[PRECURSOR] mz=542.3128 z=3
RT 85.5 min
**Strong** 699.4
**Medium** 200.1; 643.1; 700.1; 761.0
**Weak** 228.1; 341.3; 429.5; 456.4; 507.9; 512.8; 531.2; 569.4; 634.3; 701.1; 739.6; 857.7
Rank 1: NIIFLLGDGLSVAHR
Reliability: 90%
Other possibilities: none found
Elemental formula: C74H121N21O20; Calculated mass: 1623.9097 Da; Share of listed intensity explained: 82%; Bond coverage: 5 of 14; Protein's organism: Rhizobium leguminosarum; Observed mass: 1623.917 Da; Order taken from the database: N1-I2, F4-L5, G7-D8, G9-R15
Marked peaks:
- y7+, 739.6
- y9++, 456.4
- y10++, 512.8
- y12++, 643.1
- y13++, 699.4
- b2+, 228.1
- b3+, 341.3
- a2+, 200.1

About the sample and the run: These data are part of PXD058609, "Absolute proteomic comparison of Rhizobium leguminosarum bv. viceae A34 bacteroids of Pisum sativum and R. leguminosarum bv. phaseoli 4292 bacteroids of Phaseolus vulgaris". Recorded for this sample: material: root nodule bacteroids. Cleaved with trypsin. Acquisition details: instrument LTQ Orbitrap, fragmentation CID. MS2 resolution: low (0.5 m/z tolerance).